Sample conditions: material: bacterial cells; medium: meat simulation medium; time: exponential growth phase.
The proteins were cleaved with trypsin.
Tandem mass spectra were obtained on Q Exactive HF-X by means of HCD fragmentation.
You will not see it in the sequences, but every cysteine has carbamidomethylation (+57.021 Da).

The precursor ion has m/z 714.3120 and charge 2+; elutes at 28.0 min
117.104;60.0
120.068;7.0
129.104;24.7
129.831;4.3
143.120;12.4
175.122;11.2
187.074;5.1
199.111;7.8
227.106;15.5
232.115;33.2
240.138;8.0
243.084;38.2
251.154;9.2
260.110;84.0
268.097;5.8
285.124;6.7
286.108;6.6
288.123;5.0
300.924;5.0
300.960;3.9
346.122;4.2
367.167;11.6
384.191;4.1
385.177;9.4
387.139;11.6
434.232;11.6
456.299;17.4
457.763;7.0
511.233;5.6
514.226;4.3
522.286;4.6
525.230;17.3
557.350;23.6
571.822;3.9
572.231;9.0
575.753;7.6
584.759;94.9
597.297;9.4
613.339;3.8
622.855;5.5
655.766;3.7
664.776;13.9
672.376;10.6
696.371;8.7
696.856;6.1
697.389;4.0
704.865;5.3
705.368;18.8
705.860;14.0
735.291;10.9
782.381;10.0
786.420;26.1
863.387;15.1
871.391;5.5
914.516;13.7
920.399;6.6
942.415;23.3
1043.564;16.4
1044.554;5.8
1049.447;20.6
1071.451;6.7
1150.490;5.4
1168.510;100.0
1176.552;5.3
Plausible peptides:
1. VCPECGQYKGET (confident)
Mods: only the fixed ones
Chemical formula: C58H90N16O22S2
Mass error: +16.6 ppm
Bonds covered: 8 of 11
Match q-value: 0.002
Precursor neutral mass: 1426.609 Da
Residues whose order the peaks leave open: G6-Q7, K9-E11
Fragment matches:
117.104;60.0 none
120.068;7.0 y1+
129.104;24.7 none
129.831;4.3 none
143.120;12.4 none
175.122;11.2 none
187.074;5.1 GE internal
199.111;7.8 PE-CO internal
227.106;15.5 PE internal
232.115;33.2 a2+
240.138;8.0 none
243.084;38.2 none
251.154;9.2 none
260.110;84.0 b2+
268.097;5.8 none
285.124;6.7 none
286.108;6.6 none
288.123;5.0 y3-H2O+
300.924;5.0 none
300.960;3.9 none
346.122;4.2 CGQ internal
367.167;11.6 none
384.191;4.1 none
385.177;9.4 none
387.139;11.6 CPE internal
434.232;11.6 y4+
456.299;17.4 none
457.763;7.0 none
511.233;5.6 none
514.226;4.3 none
522.286;4.6 none
525.230;17.3 none
557.350;23.6 none
571.822;3.9 none
572.231;9.0 none
575.753;7.6 y10-H2O++
584.759;94.9 y10++
597.297;9.4 y5+
613.339;3.8 none
622.855;5.5 none
655.766;3.7 y11-H2O++
664.776;13.9 y11++
672.376;10.6 none
696.371;8.7 none
696.856;6.1 none
697.389;4.0 none
704.865;5.3 none
705.368;18.8 none
705.860;14.0 none
735.291;10.9 PECGQY internal
782.381;10.0 y7+
786.420;26.1 none
863.387;15.1 none
871.391;5.5 none
914.516;13.7 none
920.399;6.6 none
942.415;23.3 y8+
1043.564;16.4 none
1044.554;5.8 none
1049.447;20.6 none
1071.451;6.7 y9+
1150.490;5.4 none
1168.510;100.0 y10+
1176.552;5.3 none